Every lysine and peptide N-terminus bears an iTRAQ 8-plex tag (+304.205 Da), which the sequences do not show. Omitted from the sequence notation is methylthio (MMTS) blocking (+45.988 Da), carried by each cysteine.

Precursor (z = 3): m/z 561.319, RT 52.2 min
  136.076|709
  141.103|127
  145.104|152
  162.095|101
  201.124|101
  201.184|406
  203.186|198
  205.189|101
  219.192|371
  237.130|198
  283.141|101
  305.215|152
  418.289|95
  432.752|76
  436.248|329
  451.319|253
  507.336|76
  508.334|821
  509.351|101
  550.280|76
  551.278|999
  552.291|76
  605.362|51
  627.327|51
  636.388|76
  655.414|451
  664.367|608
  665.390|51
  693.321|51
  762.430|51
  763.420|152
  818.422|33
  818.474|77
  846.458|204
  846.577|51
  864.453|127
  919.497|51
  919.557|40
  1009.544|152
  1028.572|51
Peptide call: MDLVTYFGK [99%]
Modified residues: only the fixed ones; Formula: C64[13C]14H124N16[15N]2O20S; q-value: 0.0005; Protein: 2',3'-cyclic-nucleotide 3'-phosphodiesterase (CNP, P09543); Position in protein: 236-244; Order not shown by the fragments: none
Peak annotations: b2 = 551.278 | y2 = 508.334 | imm. Y = 136.076 | b3 = 664.367 | y3 = 655.414 | b1 = 436.248 | y1 = 451.319 | b5-H2O = 846.458 | tag ion = 305.215 | b4 = 763.420 | b6-H2O = 1009.544 | internal-VT = 201.124 | y4 = 818.474

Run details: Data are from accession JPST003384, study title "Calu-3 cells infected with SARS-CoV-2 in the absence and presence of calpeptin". The sample is from Homo sapiens. The sample: strain: Calu-3; material: cells. Protein cleavage by trypsin. MS instrument: TripleTOF 5600.